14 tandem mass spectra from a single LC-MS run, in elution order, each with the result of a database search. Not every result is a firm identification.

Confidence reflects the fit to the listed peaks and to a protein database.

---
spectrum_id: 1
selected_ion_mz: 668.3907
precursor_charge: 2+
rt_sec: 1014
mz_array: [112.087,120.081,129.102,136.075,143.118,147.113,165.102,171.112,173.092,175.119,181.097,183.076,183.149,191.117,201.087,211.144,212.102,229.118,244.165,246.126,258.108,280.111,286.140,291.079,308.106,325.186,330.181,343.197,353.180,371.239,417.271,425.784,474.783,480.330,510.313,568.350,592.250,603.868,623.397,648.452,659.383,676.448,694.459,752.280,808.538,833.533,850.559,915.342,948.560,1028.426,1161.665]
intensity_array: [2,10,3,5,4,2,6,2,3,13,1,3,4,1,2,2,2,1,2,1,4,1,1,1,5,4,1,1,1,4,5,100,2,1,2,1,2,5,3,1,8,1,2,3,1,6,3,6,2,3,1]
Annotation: none
Peptide call: not identified

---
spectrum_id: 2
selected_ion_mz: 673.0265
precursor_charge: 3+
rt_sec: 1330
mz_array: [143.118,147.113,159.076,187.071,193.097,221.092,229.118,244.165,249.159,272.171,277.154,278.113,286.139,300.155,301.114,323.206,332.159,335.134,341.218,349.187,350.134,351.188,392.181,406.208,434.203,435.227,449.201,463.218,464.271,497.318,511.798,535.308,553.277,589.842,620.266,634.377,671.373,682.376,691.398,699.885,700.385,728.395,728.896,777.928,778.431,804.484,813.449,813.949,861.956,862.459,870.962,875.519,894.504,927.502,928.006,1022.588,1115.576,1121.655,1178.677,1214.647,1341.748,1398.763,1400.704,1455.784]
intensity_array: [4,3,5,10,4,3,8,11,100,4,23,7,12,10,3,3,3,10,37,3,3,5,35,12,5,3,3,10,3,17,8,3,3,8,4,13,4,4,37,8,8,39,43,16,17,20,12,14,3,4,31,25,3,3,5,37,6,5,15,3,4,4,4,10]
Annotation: none
Peptide call: unidentified

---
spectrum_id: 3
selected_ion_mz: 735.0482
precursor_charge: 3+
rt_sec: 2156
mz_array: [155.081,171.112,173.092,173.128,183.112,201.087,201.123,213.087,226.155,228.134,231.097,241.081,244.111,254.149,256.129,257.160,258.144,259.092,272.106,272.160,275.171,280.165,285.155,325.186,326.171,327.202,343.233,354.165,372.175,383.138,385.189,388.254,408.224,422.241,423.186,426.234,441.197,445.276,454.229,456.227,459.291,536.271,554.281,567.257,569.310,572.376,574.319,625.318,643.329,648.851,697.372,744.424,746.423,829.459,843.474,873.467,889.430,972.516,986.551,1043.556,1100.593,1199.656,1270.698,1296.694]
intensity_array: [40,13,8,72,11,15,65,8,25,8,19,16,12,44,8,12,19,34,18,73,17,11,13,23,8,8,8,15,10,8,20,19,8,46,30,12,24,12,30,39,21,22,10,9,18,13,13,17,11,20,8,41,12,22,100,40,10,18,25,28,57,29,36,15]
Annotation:
y_7	843.474
SLA internal	272.160
y_7^2+	422.241
PGV internal	254.149
PC(pam)LA internal	456.227
b_2	259.092
PGVAE internal	454.229
y_9	1043.556
b_4-H2O	441.197
PGVA internal	325.186
y_4	459.291
PC(pam)L internal	385.189
y_12^2+	648.851
y_3	388.254
a_2	231.097
y_2-NH3	258.144
PC(pam)LAI internal	569.310
y_8	972.516
y_2	275.171
b_6-H2O	625.318
b_2-H2O	241.081
b_3-H2O	354.165
y_12	1296.694
y_5	572.376
y_2-H2O	257.160
y_6	746.423
b_6	643.329
b_5-H2O	554.281
b_3	372.175
b_8-H2O	889.430
GVA internal	228.134
PC(pam)LAIQ internal	697.372
TPG internal	256.129
Peptide call: EELSLAYTPGVAEPC(pam)LAIQK (confidence 90%)
Taxon: Acetivibrio thermocellus

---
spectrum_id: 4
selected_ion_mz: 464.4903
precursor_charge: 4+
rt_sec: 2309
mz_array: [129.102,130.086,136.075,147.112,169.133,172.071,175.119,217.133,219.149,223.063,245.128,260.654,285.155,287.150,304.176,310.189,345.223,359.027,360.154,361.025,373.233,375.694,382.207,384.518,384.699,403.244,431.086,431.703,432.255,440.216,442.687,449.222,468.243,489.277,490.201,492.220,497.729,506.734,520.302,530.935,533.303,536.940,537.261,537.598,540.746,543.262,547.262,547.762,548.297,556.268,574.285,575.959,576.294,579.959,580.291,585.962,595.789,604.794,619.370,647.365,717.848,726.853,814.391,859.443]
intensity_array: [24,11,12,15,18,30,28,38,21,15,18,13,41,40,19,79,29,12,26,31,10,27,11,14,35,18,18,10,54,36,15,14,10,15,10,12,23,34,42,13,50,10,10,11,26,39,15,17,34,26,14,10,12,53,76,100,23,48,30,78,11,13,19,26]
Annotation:
y_15^3+	585.962
b_5	647.365
y_11^2+	604.794
y_8-H2O^2+	440.216
y_9^2+	506.734
FRPF internal	548.297
a_5	619.370
y_10^2+	556.268
y_1-H2O	129.102
y_9-H2O^2+	497.729
y_11-H2O^2+	595.789
a_2	219.149
b_3	403.244
y_10-H2O^2+ iso1	547.762
y_10-H2O^2+	547.262
y_1	147.112
y_8^2+	449.222
y_13^2+	726.853
y_1-NH3	130.086
y_13-H2O^2+	717.848
y_14^3+	536.940
Peptide call: VFRPFPVDELAQALSK + a calcium ion in place of two protons (+37.947 Da) (site open) (confidence 90%)
Taxon: Acetivibrio thermocellus

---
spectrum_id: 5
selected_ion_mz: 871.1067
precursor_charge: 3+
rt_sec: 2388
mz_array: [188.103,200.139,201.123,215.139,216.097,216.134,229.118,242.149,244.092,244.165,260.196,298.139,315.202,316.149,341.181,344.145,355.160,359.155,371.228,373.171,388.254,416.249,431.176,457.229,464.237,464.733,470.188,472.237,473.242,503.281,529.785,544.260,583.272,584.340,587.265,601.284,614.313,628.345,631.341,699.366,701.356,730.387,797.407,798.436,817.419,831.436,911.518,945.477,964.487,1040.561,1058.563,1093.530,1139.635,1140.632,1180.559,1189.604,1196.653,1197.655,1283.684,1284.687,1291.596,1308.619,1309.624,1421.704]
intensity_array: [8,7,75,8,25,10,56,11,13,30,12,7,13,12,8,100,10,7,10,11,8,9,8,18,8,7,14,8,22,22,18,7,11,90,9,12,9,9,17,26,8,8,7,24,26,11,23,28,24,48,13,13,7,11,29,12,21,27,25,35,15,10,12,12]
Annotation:
b_12-H2O	1284.687
y_9	1180.559
b_9	945.477
y_6	817.419
b_2	216.097
y_7	964.487
b_9^2+	473.242
y_4	503.281
b_10^2+	529.785
y_5	631.341
y_10-NH3	1291.596
b_10	1058.563
y_8	1093.530
y_11	1421.704
y_10 iso1	1309.624
b_11	1189.604
y_2	260.196
b_8	831.436
y_10	1308.619
y_3-NH3	371.228
PFGVNL internal	628.345
y_5-NH3	614.313
b_9-H2O^2+	464.237
y_3	388.254
a_2	188.103
b_9-NH3^2+	464.733
Peptide call: NTSKPFGVNLMLQSEFWQDQIK with an M+1 precursor (confidence 99%)
Taxon: Coprothermobacter proteolyticus

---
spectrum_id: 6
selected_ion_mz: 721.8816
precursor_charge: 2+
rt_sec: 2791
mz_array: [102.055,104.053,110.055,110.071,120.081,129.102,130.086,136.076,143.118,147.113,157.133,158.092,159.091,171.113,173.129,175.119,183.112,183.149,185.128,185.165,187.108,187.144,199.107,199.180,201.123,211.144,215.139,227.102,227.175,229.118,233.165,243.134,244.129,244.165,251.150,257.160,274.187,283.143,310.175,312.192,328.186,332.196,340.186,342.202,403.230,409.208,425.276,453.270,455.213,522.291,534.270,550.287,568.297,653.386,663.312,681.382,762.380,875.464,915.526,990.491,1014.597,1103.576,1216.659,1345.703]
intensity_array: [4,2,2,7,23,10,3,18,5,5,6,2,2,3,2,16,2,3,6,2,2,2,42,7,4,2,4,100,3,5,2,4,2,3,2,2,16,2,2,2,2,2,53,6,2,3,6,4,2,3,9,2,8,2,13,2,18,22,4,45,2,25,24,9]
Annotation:
b_2	227.102
b_3	340.186
a_2	199.107
y_9	1103.576
y_10	1216.659
y_7	875.464
y_6	762.380
y_2	274.187
y_1	175.119
y_5	663.312
y_4	534.270
y_11	1345.703
b_5	568.297
ELV internal	342.202
VE internal	229.118
EL-CO internal	215.139
VE-CO internal	201.123
imm E	102.055
EL internal	243.134
y_1-NH3	158.092
y_3	403.230
a_3	312.192
a_6	653.386
y_2-NH3	257.160
imm M	104.053
b_5-H2O	550.287
b_6	681.382
Peptide call: PELVELVEMEVR (confidence 99%)
Taxon: Coprothermobacter proteolyticus

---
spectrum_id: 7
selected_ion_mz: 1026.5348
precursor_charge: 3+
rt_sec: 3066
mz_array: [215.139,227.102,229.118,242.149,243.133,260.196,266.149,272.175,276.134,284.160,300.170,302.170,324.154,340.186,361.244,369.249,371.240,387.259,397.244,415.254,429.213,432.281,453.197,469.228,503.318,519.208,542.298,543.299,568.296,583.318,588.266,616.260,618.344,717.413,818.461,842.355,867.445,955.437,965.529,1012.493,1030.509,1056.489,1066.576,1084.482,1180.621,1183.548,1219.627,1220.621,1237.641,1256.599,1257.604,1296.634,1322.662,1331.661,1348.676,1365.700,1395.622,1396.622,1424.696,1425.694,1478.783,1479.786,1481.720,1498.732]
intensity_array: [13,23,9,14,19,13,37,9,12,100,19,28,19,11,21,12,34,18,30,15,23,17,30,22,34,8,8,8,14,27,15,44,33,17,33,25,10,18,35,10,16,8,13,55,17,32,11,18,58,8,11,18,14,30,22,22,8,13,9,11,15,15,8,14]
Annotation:
b_3-H2O	284.160
y_12	1237.641
PPEEY internal	616.260
y_9	965.529
y_5	503.318
y_6	618.344
y_8	818.461
PPEE internal	453.197
b_4-H2O	397.244
b_3	302.170
PE internal	227.102
PELE internal	469.228
y_13	1365.700
y_13-NH3	1348.676
y_3	361.244
PPE internal	324.154
EL internal	243.133
y_12-NH3	1220.621
a_4	387.259
y_7	717.413
y_11	1180.621
y_4	432.281
b_9	1030.509
b_4	415.254
y_14 iso1	1479.786
y_14	1478.783
PELEV internal	568.296
LQ internal	242.149
b_13	1498.732
y_24-NH3^2+	1322.662
y_10	1066.576
TL internal	215.139
y_2	260.196
PEL internal	340.186
y_12-H2O	1219.627
b_11 iso1	1257.604
b_9-H2O	1012.493
b_8	867.445
EV internal	229.118
b_11	1256.599
PEEY internal	519.208
Peptide call: LSTLPPEEYPELEVLQGNTFTVDAATLK with an M+2 precursor (confidence 99%)
Taxon: Coprothermobacter proteolyticus

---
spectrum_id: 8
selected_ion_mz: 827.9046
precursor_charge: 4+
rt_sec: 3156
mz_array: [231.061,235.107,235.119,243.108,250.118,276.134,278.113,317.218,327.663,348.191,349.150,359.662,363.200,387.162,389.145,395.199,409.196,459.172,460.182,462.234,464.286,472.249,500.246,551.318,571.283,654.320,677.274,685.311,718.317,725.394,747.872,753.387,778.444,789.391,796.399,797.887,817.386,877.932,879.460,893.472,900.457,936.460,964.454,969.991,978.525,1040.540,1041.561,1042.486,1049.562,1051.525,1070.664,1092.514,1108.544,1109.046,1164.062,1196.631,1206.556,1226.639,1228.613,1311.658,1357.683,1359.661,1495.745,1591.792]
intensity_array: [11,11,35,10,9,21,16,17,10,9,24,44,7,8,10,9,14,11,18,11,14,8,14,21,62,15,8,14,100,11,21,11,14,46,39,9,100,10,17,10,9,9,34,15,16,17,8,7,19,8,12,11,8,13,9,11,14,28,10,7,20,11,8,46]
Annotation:
b_6	718.317
b_7	817.386
b_5	571.283
y_14	1591.792
a_7	789.391
b_6^2+	359.662
y_14^2+	796.399
PH internal	235.119
b_8	964.454
y_11	1226.639
NYA internal	349.150
y_5	551.318
y_13^2+	747.872
FQ internal	276.134
y_12	1357.683
y_3	317.218
y_9	1040.540
NY internal	278.113
y_17^2+	969.991
b_6-CH4SO	654.320
y_7	778.444
b_4	500.246
b_10	1206.556
y_4	464.286
b_11^2+	685.311
b_7^2+	409.196
y_19^2+ iso1	1109.046
NYAL internal	462.234
YA internal	235.107
b_7-CH4SO	753.387
b_9	1092.514
y_15^2+	877.932
QN internal	243.108
y_8	893.472
y_20-NH3^2+	1164.062
b_8-CH4SO	900.457
a_8	936.460
NY-CO internal	250.118
YAL internal	348.191
y_19^2+	1108.544
a_4	472.249
y_18^2+	1051.525
b_3	387.162
Peptide call: DRDIAM(ox)VFQNYALYPHMSVFDNISFGLK with an M+1 precursor (confidence 99%)
Taxon: Coprothermobacter proteolyticus

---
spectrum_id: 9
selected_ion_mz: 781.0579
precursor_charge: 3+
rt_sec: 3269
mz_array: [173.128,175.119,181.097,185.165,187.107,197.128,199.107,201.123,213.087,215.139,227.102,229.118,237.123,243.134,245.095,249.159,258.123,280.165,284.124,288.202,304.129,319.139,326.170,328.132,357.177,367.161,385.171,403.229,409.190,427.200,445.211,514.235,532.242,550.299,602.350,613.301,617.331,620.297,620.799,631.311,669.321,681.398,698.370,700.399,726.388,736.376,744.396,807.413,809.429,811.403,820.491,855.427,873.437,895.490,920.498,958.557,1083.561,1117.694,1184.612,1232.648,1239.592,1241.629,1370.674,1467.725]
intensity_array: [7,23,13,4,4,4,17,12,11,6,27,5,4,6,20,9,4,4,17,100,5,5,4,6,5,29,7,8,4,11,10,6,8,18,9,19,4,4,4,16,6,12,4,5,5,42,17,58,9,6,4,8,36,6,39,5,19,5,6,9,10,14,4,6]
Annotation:
y_2	288.202
y_6	807.413
y_5	736.376
y_7	920.498
b_8	873.437
EP internal	227.102
y_1	175.119
b_2	245.095
b_6-H2O	613.301
y_8	1083.561
y_4	550.299
PEG internal	284.124
b_7	744.396
PT internal	199.107
b_6	631.311
y_10	1241.629
b_2-CH4SO	181.097
TV internal	201.123
b_4-H2O	427.200
b_4	445.211
b_12-H2O	1239.592
y_3	403.229
b_5	532.242
y_14^2+	855.427
PEGT internal	385.171
TV-CO internal	173.128
b_5-H2O	514.235
y_12	1467.725
IE-CO internal	215.139
b_3-H2O	328.132
IE internal	243.134
y_9	1184.612
DI internal	229.118
b_7-H2O	726.388
y_11	1370.674
VS internal	187.107
AW internal	258.123
Peptide call: M(ox)PTVSVIEPEGTYLAWFDIR with an M+1 precursor (confidence 98%)
Taxon: Coprothermobacter proteolyticus

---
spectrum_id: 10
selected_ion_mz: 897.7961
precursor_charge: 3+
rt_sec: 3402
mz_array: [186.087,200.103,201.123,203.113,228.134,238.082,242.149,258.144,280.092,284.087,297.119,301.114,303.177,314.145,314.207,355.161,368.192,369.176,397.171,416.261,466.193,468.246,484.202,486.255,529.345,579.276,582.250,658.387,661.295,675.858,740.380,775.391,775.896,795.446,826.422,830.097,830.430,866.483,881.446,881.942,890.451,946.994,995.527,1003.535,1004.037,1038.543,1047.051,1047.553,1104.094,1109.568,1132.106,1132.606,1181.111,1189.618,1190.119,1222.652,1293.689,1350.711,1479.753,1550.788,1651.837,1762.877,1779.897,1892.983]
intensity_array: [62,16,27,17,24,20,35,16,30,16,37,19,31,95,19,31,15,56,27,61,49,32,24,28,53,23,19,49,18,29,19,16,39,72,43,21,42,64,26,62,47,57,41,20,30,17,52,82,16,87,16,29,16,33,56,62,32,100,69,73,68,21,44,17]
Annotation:
y_12	1350.711
b_3	314.145
y_9	1109.568
y_19^2+ iso1	1047.553
y_14	1550.788
y_13	1479.753
y_15	1651.837
b_2	186.087
y_16-NH3^2+	881.942
y_10	1222.652
y_3	416.261
y_17^2+	946.994
y_22^2+ iso1	1190.119
y_4	529.345
y_19^2+	1047.051
y_16^2+	890.451
y_16	1779.897
y_15^2+	826.422
y_14^2+	775.896
b_3-NH3	297.119
IQ internal	242.149
y_22^2+	1189.618
y_11	1293.689
y_2	303.177
y_18^2+ iso1	1004.037
y_21^2+ iso1	1132.606
y_12^2+	675.858
IS internal	201.123
y_16-H2O^2+	881.446
y_16-NH3	1762.877
y_18^2+	1003.535
ISL internal	314.207
QDG internal	301.114
y_13^2+	740.380
b_6-NH3	582.250
y_17	1892.983
y_19-NH3^2+	1038.543
y_21^2+	1132.106
AQ internal	200.103
GIS internal	258.144
y_22-NH3^2+	1181.111
Peptide call: NAQDGISLIQTAEGALDEAH(cam)AILQR (confidence 55%); NAQDGISLIQTAEGALD(cam)EAHAILQR (confidence 10%); NAQDGISLIQTAEGALDE(cam)AHAILQR (confidence 10%)

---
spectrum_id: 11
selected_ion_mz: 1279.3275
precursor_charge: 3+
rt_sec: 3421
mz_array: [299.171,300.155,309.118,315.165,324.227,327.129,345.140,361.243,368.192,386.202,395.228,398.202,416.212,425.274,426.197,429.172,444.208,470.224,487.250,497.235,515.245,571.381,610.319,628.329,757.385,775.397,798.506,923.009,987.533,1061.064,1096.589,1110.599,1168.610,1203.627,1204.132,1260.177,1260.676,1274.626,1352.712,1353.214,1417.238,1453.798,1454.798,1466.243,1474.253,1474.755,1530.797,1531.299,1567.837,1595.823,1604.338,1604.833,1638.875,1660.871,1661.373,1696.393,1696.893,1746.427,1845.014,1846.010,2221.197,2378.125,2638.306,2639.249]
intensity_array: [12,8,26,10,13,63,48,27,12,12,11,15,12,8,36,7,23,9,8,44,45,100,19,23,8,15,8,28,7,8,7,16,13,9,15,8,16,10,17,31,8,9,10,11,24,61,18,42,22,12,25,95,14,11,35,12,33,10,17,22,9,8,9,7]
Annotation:
y_5	571.381
y_28^2+	1604.833
b_3-H2O	327.129
y_26^2+	1474.755
b_3	345.140
b_5	515.245
b_5-H2O	497.235
y_27^2+	1531.299
b_4-H2O	426.197
y_29^2+	1661.373
y_30^2+	1696.893
y_24^2+ iso1	1353.214
y_16^2+	923.009
y_3	361.243
b_6	628.329
b_4	444.208
y_16 iso1	1846.010
b_6-H2O	610.319
y_24^2+	1352.712
y_16	1845.014
y_22^2+ iso1	1260.676
y_19^2+	1110.599
b_7	775.397
y_21^2+ iso1	1204.132
LPI internal	324.227
y_28-H2O^2+	1595.823
SQVA internal	386.202
QVA internal	299.171
a_4	416.212
y_26-NH3^2+	1466.243
SQV internal	315.165
y_31^2+	1746.427
y_21^2+	1203.627
LAD internal	300.155
y_25^2+	1417.238
a_5	487.250
PILT internal	425.274
y_7	798.506
b_7-H2O	757.385
y_22^2+	1260.177
y_18^2+	1061.064
y_17^2+	987.533
Peptide call: ESQVAIFIN(deam)EGQLADVFEPGRYELTTENLPILTK (confidence 50%); ESQVAIFINEGQLADVFEPGRYELTTENLPILTK with an M+1 precursor (confidence 45%)
Taxon: Acetivibrio thermocellus

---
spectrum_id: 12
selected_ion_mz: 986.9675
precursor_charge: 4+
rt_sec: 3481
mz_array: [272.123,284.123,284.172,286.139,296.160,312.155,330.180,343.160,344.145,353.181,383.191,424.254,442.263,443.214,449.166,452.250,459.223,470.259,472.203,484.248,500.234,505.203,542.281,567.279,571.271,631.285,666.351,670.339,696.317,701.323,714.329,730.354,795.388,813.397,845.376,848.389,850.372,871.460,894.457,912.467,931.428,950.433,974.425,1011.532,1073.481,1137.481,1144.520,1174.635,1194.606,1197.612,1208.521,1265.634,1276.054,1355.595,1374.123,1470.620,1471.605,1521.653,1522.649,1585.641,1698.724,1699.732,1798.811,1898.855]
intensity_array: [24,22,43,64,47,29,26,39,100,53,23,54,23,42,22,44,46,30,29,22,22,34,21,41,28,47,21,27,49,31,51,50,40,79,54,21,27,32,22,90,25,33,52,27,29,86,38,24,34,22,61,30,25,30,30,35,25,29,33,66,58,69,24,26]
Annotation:
VDE internal	344.145
b_9	912.467
y_9	1137.481
b_8	813.397
y_14 iso1	1699.732
y_13	1585.641
VAD internal	286.139
y_10	1208.521
y_14	1698.724
y_7	845.376
b_4-H2O	353.181
y_8	974.425
b_7	714.329
y_6	730.354
b_7-H2O	696.317
b_3-H2O	296.160
y_5	631.285
DPVF internal	459.223
b_5-H2O	452.250
y_2	284.172
VDEV internal	443.214
b_6-H2O	567.279
b_8-H2O	795.388
AGVD internal	343.160
y_19^2+	1144.520
y_12	1470.620
FDNQ internal	505.203
y_13-CH4SO iso1	1522.649
PVFDNQ internal	701.323
b_5	470.259
y_11	1355.595
y_9-CH4SO	1073.481
y_13-CH4SO	1521.653
DPV internal	312.155
b_10	1011.532
y_16	1898.855
GVD internal	272.123
VADP internal	383.191
a_5	442.263
y_4	484.248
b_9-H2O	894.457
DDFA internal	449.166
b_12	1197.612
ADP internal	284.123
y_6-CH4SO	666.351
Peptide call: ELAGVDEVVVADPVFDNQFTVIDDFAYEDVM(ox)EAHK with an M+2 precursor (confidence 70%); ELAGVDEVVVADPVFDN(deam)QFTVIDDFAYEDVM(ox)EAHK with an M+1 precursor (confidence 20%)
Taxon: Methanothermobacter thermautotrophicus

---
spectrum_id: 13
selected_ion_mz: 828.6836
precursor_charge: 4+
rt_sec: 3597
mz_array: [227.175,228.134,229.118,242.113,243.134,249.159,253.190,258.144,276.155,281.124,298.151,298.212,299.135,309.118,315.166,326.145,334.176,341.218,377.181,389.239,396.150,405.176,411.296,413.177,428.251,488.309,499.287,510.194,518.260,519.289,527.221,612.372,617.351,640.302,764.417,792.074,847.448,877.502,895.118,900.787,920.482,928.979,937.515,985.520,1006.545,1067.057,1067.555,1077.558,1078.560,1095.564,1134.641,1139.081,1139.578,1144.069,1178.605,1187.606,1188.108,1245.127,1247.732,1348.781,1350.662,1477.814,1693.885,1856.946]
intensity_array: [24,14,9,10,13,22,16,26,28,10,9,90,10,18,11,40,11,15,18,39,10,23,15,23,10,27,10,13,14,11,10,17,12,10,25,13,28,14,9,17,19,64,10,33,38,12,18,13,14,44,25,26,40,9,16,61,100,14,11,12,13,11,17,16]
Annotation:
y_20^2+ iso1	1188.108
b_3	298.212
y_15^2+	928.979
y_20^2+	1187.606
y_18^2+	1095.564
PNN internal	326.145
y_19^2+ iso1	1139.578
y_3	389.239
y_8	1006.545
y_16^2+	985.520
y_14^2+	847.448
y_2	276.155
y_4	488.309
y_19^2+	1139.081
y_2-H2O	258.144
y_6	764.417
y_9	1134.641
II internal	227.175
PSGY internal	405.176
NSPN internal	413.177
b_9-NH3	920.482
y_17^2+ iso1	1067.555
y_14	1693.885
b_6	612.372
b_12	1178.605
y_15	1856.946
b_4	411.296
IIN internal	341.218
PSGYI internal	518.260
y_7	877.502
IN internal	228.134
y_20^3+	792.074
EI internal	243.134
y_5	617.351
y_11	1348.781
y_17^2+	1067.057
y_12	1477.814
INS internal	315.166
GYI internal	334.176
y_10	1247.732
PSG internal	242.113
NSP internal	299.135
b_9	937.515
IINS internal	428.251
NSP-H2O internal	281.124
EV internal	229.118
Peptide call: AIIINSPNNPSGYIYSEETLKEIFEVLEK with an M+1 precursor (confidence 98%)
Taxon: Acetivibrio thermocellus

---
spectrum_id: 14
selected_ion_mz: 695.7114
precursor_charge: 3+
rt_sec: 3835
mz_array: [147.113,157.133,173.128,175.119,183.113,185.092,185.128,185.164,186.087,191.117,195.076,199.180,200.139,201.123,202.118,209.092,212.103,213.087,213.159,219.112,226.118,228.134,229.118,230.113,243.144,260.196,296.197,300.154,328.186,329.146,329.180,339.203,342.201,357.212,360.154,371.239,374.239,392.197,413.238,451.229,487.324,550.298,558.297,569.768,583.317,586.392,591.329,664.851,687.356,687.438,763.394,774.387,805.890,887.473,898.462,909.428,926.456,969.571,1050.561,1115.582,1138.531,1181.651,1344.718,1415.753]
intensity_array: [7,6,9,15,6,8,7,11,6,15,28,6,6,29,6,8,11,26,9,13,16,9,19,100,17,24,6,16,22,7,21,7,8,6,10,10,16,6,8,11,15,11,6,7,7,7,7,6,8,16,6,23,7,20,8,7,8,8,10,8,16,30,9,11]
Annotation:
b_2	230.113
y_10	1181.651
b_2-NH3	213.087
y_2	260.196
VLD internal	328.186
b_3	329.180
y_3	374.239
y_6	687.438
DIA internal	300.154
b_10	1138.531
y_4	487.324
y_12	1415.753
b_2-H2O	212.103
y_11	1344.718
LDIA internal	413.238
LDI internal	342.201
y_5	586.392
y_10^2+	591.329
y_3-NH3	357.212
a_2	202.118
Peptide call: TQVLDIAYPDFITVLNKL + a sodium ion in place of a proton (+21.982 Da) (site open) (confidence 90%)
Taxon: Acetivibrio thermocellus

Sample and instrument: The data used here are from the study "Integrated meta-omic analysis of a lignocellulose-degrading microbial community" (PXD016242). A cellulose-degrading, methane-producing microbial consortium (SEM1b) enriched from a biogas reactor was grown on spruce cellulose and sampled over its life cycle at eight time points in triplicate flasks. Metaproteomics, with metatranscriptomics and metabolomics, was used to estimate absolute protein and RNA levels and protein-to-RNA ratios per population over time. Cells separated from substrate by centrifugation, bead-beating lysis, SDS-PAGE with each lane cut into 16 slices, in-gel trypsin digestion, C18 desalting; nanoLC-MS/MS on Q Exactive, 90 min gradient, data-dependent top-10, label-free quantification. Experimental condition: organism: SEM1b microbial consortium (Ruminiclostridium thermocellum, Coprothermobacter proteolyticus, Methanothermobacter thermautotrophicus and others); material: cells from culture; medium: spruce cellulose medium; time: 18 h. The proteins were cleaved with trypsin. The measurements used Q Exactive as the mass spectrometer and HCD for fragmentation.